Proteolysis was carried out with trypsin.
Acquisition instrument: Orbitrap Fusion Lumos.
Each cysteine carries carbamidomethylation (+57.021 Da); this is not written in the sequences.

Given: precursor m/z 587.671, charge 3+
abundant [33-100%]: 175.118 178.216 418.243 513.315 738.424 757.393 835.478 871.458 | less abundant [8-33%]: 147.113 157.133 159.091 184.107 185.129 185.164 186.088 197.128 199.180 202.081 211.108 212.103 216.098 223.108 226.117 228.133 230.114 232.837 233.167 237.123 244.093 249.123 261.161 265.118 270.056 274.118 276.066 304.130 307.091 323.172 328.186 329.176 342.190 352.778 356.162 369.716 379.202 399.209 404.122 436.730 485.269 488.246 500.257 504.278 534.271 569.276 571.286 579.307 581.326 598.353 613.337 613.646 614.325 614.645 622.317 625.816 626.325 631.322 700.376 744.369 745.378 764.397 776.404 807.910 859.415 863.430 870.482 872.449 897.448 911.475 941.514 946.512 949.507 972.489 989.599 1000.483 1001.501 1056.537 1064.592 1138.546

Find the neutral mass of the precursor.
It comes to 1759.991 Da, via (m/z − 1.00728) × 3.

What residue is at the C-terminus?
It is arginine (R).

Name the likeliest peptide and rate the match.
IAVSNIVTQPPQPGAIR 99%

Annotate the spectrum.
157.13,a2
175.12,y1
185.13,b2
226.12,PGA internal
323.17,QPP internal
369.72,y7++
418.24,y8++
485.27,b5
513.32,y5
581.33,b6-NH3
598.35,b6
738.42,y7
835.48,y8
946.51,y9-NH3
1064.59,y10
Probably co-isolated: ICDQWDALGSLTHSR [z=3] - y3 399.21, y4 500.26, y5 613.34, y6 700.38, y7 757.39, y8 870.48, y9 941.51, y10 1056.54